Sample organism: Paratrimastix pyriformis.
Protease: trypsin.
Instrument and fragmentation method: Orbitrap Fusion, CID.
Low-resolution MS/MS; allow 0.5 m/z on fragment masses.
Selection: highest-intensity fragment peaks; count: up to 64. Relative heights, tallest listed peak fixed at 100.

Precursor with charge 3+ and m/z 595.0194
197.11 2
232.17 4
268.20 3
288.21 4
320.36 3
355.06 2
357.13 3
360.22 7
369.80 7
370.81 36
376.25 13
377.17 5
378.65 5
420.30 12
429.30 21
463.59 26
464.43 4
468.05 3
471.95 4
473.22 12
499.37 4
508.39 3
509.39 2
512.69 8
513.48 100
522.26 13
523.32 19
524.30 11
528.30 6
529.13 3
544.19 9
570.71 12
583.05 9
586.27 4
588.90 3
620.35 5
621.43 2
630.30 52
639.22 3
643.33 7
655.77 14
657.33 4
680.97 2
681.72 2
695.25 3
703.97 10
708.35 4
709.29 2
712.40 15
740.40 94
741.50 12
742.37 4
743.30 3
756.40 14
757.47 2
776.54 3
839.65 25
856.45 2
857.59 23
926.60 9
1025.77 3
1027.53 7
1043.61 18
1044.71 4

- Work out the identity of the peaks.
  232.17 (y2) | 360.22 (y3) | 473.22 (y4) | 544.19 (y5) | 643.33 (y6) | 740.40 (y7) | 370.81 (y7 2+) | 926.60 (y8) | 463.59 (y8 2+) | 1027.53 (y9) | 657.33 (b4) | 756.40 (b5) | 857.59 (b6) | 429.30 (b6 2+) | 1043.61 (b7) | 522.26 (b7 2+) | 570.71 (b8 2+) | 620.35 (b9 2+) | 655.77 (b10 2+) | 712.40 (b11 2+) | 776.54 (b12 2+) | 839.65 (b6-H2O) | 513.48 (b7-H2O 2+) | 741.50 (y7 iso1) | 757.47 (b5 iso1) | 1044.71 (b7 iso1)

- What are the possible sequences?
  [TMT6plex]-VIQSVTWPVALQGR
Certainty: secure, 99%
Close rivals: none

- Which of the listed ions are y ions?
  y2, y3, y4, y5, y6, y7, y8 and y9.

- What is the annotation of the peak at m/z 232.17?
  m/z 232.17 corresponds to y2, i.e. the last 2 residues (GR), charge 1+.

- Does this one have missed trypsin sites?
  Zero.